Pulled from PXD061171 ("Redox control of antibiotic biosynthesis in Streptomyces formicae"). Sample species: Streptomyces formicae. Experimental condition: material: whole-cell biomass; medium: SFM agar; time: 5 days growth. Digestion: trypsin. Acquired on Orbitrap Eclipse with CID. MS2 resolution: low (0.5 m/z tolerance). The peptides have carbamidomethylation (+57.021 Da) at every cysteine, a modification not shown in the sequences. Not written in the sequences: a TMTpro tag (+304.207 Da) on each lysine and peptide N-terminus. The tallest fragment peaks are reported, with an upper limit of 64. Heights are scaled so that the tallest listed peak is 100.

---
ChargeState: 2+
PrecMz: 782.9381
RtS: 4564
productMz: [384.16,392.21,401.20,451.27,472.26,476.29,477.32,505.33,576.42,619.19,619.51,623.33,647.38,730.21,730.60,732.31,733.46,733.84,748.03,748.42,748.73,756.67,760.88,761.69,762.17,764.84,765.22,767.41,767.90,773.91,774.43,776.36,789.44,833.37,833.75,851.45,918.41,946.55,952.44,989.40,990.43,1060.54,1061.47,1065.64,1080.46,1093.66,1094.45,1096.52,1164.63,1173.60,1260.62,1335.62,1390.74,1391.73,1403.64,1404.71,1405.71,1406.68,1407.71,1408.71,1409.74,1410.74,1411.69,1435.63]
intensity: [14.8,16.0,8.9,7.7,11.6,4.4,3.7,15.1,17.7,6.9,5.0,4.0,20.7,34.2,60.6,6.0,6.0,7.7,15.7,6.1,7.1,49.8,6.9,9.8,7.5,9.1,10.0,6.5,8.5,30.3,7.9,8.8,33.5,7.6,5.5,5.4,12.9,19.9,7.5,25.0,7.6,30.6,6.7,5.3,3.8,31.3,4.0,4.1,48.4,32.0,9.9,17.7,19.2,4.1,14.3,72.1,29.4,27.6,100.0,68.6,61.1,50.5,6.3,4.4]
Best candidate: SLAAEGLFAPER (confidence 99%)
Mods: only the fixed ones; Chemical formula: C64[13C]7H114N16[15N]2O21; Calculated mass: 1563.8581 Da; Mass error: +2.2 ppm; Bond coverage: 10 of 11; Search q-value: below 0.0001; Source protein: Exodeoxyribonuclease 7 large subunit (xseA, A0A291QFH6); Location: 123-134; Protein's organism: Streptomyces formicae; Neutral mass: 1563.862 Da
Assignments:
y3-NH3+	384.16
b1+	392.21
y3+	401.20
y4+	472.26
b2+	505.33
b3+	576.42
y5+	619.19
b4+	647.38
y6+	732.31
a5+	748.42
prec-H2O++	773.91
b5+	776.36
y7+	789.44
b6+	833.37
y8+	918.41
b7+	946.55
y9+	989.40
y9+ 13C	990.43
y10+	1060.54
y10+ 13C	1061.47
a8+	1065.64
b8+	1093.66
b9+	1164.63
y11+	1173.60
b11+	1390.74
b11+ 13C	1391.73